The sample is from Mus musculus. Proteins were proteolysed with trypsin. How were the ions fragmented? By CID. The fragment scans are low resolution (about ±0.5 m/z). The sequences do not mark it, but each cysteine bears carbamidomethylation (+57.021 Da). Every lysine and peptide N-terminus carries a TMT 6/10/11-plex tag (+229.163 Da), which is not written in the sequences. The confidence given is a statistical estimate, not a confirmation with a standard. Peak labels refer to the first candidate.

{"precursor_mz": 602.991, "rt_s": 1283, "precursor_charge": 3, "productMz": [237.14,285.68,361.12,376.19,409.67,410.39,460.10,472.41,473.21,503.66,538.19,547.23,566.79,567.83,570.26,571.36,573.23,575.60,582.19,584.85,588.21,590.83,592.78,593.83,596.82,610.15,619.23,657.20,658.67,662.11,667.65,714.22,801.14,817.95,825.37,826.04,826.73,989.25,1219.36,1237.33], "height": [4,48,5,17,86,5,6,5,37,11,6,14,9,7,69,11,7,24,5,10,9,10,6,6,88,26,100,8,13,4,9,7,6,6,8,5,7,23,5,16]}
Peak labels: 376.19 -> y1, 473.21 -> y2, 237.14 -> y2(2+), 570.26 -> y3, 285.68 -> y3(2+), 657.20 -> y4, 714.22 -> y5, 989.25 -> y8, 409.67 -> b5(2+), 460.10 -> b6(2+), 503.66 -> b7(2+), 547.23 -> b8(2+), 575.60 -> b9(2+), 1237.33 -> b10, 619.23 -> b10(2+), 667.65 -> b11(2+), 538.19 -> b8-H2O(2+), 566.79 -> b9-H2O(2+), 1219.36 -> b10-H2O, 610.15 -> b10-H2O(2+), 658.67 -> b11-H2O(2+), 596.82 -> precursor-H2O(3+), 571.36 -> y3 13C
Assignment: RTSEDTSSGSPPK [99%]
Molecular formula: C69[13C]8H129N19[15N]2O28; Intensity explained: 85%; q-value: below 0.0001; From protein: Apoptosis inhibitor 5 (Api5, O35841); Protein's organism: Mus musculus; Order not fixed by the main ion series: R1-D5